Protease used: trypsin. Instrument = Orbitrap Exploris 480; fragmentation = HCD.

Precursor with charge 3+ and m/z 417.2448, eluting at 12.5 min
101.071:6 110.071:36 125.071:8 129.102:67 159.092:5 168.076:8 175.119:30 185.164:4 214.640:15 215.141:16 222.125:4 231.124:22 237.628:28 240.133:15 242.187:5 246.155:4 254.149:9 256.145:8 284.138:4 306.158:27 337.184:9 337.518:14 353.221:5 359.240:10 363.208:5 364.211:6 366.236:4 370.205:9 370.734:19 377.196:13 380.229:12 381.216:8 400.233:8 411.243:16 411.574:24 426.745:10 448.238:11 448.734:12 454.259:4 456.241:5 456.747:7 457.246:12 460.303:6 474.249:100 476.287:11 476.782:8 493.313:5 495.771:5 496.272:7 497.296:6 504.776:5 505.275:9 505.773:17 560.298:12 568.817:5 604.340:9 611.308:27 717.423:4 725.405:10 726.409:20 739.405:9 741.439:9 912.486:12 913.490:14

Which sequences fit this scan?
1. QGIVIKHPAMR (99%)

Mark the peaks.
y1 +R (175.12); y2 +M (306.16); y3 +A (377.20); y4 +P (474.25); y4^2 (237.63); y5 +H (611.31); y6 +K (739.41); y6^2 (370.21); y7^2 +I (426.75); y4-H2O (456.24); b2-H2O (168.08); b4-H2O (380.23); b4-NH3 (381.22); b5-H2O (493.31); a1 (101.07); prec-H2O^3 (411.24); prec-NH3^3 (411.57); int IK (242.19); immonium H (110.07)

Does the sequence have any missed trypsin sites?
Yes: after K6 (1 in all).

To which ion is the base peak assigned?
That peak, m/z 474.249, is y4: the last 4 residues (PAMR), charge 1+.